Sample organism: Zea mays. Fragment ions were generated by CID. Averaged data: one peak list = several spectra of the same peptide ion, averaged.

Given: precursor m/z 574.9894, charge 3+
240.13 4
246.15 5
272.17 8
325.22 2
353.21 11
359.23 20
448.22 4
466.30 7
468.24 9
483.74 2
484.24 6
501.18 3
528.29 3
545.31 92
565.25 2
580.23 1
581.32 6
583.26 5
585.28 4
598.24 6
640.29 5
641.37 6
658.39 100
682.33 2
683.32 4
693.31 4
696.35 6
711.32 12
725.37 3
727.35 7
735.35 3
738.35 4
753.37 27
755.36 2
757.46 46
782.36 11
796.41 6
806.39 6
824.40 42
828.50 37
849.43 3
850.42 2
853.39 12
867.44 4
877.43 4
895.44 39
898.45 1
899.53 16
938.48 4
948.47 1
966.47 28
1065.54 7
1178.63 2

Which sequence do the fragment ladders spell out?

The precursor sits at m/z 574.9894 with charge 3+, so the neutral mass is 1721.946 Da.

y series, C-terminal residue first, counted from water plus a proton (19.018):
y2 246.15: +227.13 = a mass that would fit A + R, or L/I + N, or Q + V
y3 359.23: +113.08 = L/I
y4 545.31: +186.08 = W
y5 658.39: +113.08 = L/I
y6 757.46: +99.07 = V
y7 828.50: +71.04 = A
y8 899.53: +71.03 = A
Delta mass, final y ion to intact peptide (MH+): 823.42 = a stretch that the mass alone does not identify

b ladder, starting at 1.007 for a proton, read from the N-terminus:
b? 353.21: +352.20 = a stretch that the mass alone does not identify
b? 466.30: +113.09 = L/I
b? 581.32: +115.02 = D
b? 696.35: +115.03 = D
b? 753.37: +57.02 = G
b? 824.40: +71.03 = A
b? 895.44: +71.04 = A
b? 966.47: +71.03 = A
b? 1065.54: +99.07 = V
b? 1178.63: +113.09 = L/I

So far the sequence reads {352.20}LDDGAAAVLWL{227.13}, with masses in place of the unread parts. Leu and Ile weigh the same, so both are written L.

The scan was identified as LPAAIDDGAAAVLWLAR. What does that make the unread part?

352.20: LPAA, 352.211 by calculation
227.13: AR, 227.138 by calculation
Its calculated mass is 1721.946 Da, and the precursor gives 1721.946.

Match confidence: 0.99
What each peak is: 246.15 (y2); 359.23 (y3); 545.31 (y4); 658.39 (y5); 757.46 (y6); 828.50 (y7); 899.53 (y8); 353.21 (b4); 466.30 (b5); 581.32 (b6); 696.35 (b7); 753.37 (b8); 824.40 (b9); 895.44 (b10); 966.47 (b11); 1065.54 (b12); 1178.63 (b13); 528.29 (y4-NH3); 641.37 (y5-NH3); 735.35 (b8-H2O); 806.39 (b9-H2O); 877.43 (b10-H2O); 948.47 (b11-H2O); 325.22 (a4); 725.37 (a8); 796.41 (a9); 867.44 (a10); 938.48 (a11); 240.13 (int. PAA); 468.24 (int. PAAID); 583.26 (int. PAAIDD)